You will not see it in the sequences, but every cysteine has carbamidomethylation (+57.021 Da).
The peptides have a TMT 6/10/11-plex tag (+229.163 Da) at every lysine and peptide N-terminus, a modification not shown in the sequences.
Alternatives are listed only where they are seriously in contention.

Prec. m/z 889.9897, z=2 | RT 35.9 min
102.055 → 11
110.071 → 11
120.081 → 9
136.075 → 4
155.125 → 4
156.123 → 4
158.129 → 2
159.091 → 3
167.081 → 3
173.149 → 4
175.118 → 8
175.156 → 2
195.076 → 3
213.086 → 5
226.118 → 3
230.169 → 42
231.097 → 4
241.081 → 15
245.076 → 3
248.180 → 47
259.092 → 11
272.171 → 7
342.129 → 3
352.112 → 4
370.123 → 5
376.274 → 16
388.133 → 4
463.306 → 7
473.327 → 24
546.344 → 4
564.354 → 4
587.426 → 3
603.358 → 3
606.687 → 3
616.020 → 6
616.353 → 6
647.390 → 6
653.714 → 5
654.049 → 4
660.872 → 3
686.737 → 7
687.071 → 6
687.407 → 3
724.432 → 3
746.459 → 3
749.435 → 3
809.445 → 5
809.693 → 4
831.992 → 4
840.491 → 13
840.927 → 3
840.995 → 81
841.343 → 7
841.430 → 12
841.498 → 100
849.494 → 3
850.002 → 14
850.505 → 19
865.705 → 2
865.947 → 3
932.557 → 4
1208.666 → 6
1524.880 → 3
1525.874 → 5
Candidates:
1) EKFS[Phospho]FEPK (0.90)
Modifications: phosphorylation on S4
Calculated monoisotopic mass: 1777.9624 Da
Matched intensity: 47%
Taxon: Danio rerio
Order not fixed by the main ion series: E1-S4, F5-E6
Annotation: 841.498 is precursor-98^2 isotope, 840.995 is precursor-98^2, 230.169 is whole tag, 473.327 is y2, 376.274 is y1, 102.055 is imm E, 120.081 is imm F, 1208.666 is b6-98, 932.557 is b4-98, 749.435 is y4

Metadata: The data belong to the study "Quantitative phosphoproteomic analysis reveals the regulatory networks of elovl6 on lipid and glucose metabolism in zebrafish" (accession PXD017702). The sample was obtained from Danio rerio. Conditions of this sample: material: liver; extract: IMAC phosphopeptide enrichment; tmt mix: wild type and elovl6 knockout livers. The proteins had been digested by trypsin. For these measurements the instrument was Q Exactive Plus and fragmentation was done by HCD.